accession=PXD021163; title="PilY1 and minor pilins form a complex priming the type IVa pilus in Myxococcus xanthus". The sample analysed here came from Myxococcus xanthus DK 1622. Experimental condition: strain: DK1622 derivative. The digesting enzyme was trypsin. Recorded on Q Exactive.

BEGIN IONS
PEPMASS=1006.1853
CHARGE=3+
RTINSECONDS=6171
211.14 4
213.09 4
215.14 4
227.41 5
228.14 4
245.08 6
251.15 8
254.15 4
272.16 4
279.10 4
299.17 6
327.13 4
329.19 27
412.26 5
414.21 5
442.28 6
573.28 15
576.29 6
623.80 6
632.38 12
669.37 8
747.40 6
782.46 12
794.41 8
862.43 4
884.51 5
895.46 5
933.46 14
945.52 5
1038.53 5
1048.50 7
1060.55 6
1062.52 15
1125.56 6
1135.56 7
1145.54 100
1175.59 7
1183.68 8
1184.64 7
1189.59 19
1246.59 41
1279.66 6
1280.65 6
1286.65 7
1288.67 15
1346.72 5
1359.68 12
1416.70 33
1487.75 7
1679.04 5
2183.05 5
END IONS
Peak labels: y6 632.38, y7 747.40, y8 862.43, y9 933.46, y10 1048.50, y11 1145.54, y11++ 573.28, y12 1246.59, y12++ 623.80, y13 1359.68, b2 251.15, b3 414.21, b6 669.37, b7 782.46, b8 945.52, b9 1060.55, b10 1189.59, b11 1288.67, b12 1416.70, b13 1487.75, b21++ 1135.56, y4-H2O 442.28, int. PD 213.09, int. LT 215.14, int. VQ 228.14, int. DE 245.08, int. GLT-H2O 254.15, int. GLT 272.16, int. YD 279.10, int. VQA 299.17, int. VQAL 412.26
Call: IHYALALYDEVQALGLTPDADDTATIAR
Assignment confidence: 99%
PTMs: none
Elemental formula: C134H210N34O45
Matched intensity: 73%
Cleavages seen: 18 of 27
Source protein: Uncharacterized protein (MXAN_0120, Q1DG20)
Precursor neutral mass: 3015.534 Da
Order not fixed by the main ion series: I1-H2, A4-A6, L14-G15, T23-R28